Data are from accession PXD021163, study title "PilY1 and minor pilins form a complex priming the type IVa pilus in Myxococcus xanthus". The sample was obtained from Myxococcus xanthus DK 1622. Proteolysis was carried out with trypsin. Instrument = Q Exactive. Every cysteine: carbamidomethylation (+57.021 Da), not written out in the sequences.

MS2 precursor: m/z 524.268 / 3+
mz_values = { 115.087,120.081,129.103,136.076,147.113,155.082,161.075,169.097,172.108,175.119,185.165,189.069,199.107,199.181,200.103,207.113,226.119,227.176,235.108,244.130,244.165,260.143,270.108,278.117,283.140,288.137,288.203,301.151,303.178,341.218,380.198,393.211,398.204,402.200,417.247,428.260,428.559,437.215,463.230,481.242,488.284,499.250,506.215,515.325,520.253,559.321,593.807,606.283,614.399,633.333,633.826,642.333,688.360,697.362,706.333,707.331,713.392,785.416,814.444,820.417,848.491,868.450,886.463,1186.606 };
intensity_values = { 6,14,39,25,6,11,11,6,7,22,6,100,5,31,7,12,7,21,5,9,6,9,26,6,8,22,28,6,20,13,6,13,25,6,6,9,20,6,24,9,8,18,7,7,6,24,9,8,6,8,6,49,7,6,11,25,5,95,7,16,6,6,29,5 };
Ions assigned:
ion	m/z
y1 +R	175.119
y2 +L	288.203
y3 +E	417.247
y4 +A	488.284
y5 +A	559.321
y6 +E	688.360
y7 +P	785.416
y7^2+	393.211
y8 +T	886.463
y11 +GDK	1186.606
y11^2+	593.807
y12^2+ +P	642.333
y12^3+	428.559
b2 +MG	189.069
b3 +V	288.137
y8-18	868.450
y12-18^2+	633.333
y12-17^2+	633.826
a2	161.075
a3	260.143
int. PG	155.082
int. TP	199.107
int. DK	244.130
int. PGD	270.108
int. GDK	301.151
int. PGDK	398.204
int. GDKT	402.200
int. PGDKT	499.250
First choice: MGVPGDKTPEAAELR
Reliability: 99%
Mods: none | Elemental formula: C66H111N19O23S | Calculated monoisotopic mass: 1569.7821 Da | Matched intensity: 59% | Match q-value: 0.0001 | Observed mass: 1569.782 Da